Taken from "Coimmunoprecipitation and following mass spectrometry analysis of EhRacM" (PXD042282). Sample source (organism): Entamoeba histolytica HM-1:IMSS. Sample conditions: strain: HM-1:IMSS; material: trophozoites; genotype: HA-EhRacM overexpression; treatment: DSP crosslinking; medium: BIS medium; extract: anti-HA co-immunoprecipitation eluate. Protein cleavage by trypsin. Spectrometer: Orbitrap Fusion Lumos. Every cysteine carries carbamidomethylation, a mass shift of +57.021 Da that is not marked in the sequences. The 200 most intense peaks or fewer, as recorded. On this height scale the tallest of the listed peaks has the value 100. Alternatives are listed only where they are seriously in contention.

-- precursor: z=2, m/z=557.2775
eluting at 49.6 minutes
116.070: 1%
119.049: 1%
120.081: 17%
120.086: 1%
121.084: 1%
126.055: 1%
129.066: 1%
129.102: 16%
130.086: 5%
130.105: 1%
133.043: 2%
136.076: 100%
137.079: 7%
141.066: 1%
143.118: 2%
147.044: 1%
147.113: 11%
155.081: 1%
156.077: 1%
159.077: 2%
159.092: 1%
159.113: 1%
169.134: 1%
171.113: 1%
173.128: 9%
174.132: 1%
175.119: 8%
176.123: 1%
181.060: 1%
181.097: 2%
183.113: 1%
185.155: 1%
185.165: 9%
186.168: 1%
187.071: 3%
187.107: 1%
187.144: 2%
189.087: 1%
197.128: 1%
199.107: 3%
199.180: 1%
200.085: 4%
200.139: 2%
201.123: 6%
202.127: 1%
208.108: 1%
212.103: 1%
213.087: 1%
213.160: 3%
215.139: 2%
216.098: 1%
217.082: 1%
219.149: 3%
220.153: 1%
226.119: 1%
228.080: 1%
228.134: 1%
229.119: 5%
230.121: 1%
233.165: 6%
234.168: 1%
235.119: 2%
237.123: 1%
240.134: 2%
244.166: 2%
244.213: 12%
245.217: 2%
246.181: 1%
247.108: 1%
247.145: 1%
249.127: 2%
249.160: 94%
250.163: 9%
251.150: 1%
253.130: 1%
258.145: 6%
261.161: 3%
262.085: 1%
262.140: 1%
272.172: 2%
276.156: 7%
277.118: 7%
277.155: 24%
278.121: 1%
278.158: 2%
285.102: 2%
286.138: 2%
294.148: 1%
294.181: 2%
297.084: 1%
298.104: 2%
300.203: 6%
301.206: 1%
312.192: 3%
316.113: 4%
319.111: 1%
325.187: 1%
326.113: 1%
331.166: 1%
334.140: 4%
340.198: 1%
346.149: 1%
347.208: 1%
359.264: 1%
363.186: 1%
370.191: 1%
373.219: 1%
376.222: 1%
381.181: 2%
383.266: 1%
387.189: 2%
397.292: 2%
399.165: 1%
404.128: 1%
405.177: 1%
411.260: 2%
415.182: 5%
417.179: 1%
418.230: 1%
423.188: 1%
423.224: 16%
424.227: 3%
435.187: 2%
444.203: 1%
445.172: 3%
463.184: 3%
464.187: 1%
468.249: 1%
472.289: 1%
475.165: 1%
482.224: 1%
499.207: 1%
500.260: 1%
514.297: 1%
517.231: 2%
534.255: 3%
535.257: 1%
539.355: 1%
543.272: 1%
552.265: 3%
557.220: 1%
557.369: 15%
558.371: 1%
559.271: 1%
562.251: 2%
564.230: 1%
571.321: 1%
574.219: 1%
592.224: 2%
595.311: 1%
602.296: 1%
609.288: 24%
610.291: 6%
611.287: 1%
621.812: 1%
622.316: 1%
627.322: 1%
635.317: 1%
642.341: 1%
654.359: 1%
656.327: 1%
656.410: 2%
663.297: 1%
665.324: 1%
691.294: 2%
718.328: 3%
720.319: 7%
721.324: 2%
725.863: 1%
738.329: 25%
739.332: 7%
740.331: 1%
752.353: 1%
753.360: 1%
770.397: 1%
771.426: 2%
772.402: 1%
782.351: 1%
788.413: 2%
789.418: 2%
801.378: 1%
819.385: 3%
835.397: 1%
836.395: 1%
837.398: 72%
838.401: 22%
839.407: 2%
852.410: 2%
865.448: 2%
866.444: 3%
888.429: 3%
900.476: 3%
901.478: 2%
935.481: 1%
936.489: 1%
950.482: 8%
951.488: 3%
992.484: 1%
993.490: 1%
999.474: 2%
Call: YIVEGEFEK [firm, 99%]
Mods: none
Chemical formula: C52H76N10O17
Precursor mass error: +1.3 ppm
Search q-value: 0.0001
Source protein: Uncharacterized protein (EHI_035430, C4LXX4)
Position in protein: 1482-1490
Residues the ladder does not order: none
Peaks accounted for: 120.08 immonium F, 121.08 immonium F M+1, 129.10 y1-H2O, 130.09 y1-NH3, 130.11 y1-H2O M+1, 136.08 immonium Y, 137.08 immonium Y M+1, 147.11 y1, 159.08 int. EG-CO, 185.17 int. IV-CO, 186.17 int. IV-CO M+1, 187.07 int. EG, 201.12 int. VE-CO, 202.13 int. VE-CO M+1, 213.16 int. IV, 229.12 int. VE, 230.12 int. VE M+1, 249.16 a2, 250.16 a2 M+1, 258.15 y2-H2O, 276.16 y2, 277.12 int. EF, 277.16 b2, 278.12 int. EF M+1, 278.16 b2 M+1, 286.14 int. VEG, 298.10 int. EGE-H2O, 316.11 int. EGE, 334.14 int. GEF, 376.22 b3, 415.18 int. VEGE, 423.22 y3, 424.23 y3 M+1, 463.18 int. EGEF, 464.19 int. EGEF M+1, 534.26 y4-H2O, 535.26 y4-H2O M+1, 552.27 y4, 609.29 y5, 610.29 y5 M+1, 720.32 y6-H2O, 721.32 y6-H2O M+1, 738.33 y6, 739.33 y6 M+1, 740.33 y6 M+2, 819.39 y7-H2O, 837.40 y7, 838.40 y7 M+1, 839.41 y7 M+2, 950.48 y8, 951.49 y8 M+1